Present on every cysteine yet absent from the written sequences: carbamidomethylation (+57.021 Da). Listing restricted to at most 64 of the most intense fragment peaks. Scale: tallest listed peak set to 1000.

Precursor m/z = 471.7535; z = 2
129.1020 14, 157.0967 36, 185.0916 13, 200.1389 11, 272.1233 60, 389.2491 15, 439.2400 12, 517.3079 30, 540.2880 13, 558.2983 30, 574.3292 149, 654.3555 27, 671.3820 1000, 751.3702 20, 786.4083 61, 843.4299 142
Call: VGDPGQRTL 0.99
Chemical formula: C39H67N13O14
Theoretical neutral mass: 941.4930 Da
Cleavages seen: 6 of 8
From protein: AT-rich interactive domain-containing protein 1A (ARID1A, O14497)
Observed mass: 941.492 Da
Order taken from the database: R7-L9
Assignments:
129.1020  a2
157.0967  b2
272.1233  b3
389.2491  y3
439.2400  int(PGQR)
517.3079  y4
540.2880  int(PGQRT)
574.3292  y5
654.3555  y6-NH3
671.3820  y6
786.4083  y7
843.4299  y8

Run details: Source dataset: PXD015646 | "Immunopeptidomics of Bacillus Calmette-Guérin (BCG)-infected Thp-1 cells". Sample conditions: organism: Homo sapiens infected with Mycobacterium bovis BCG; strain: THP-1; material: macrophage-like cells (PMA-differentiated); treatment: infection with BCG-GFP; extract: HLA class I-bound peptides (W6/32 immunoprecipitation); fraction: pooled odd HPLC fractions. Enzyme: none (no digestion step). Analysis was carried out on Orbitrap Fusion Lumos.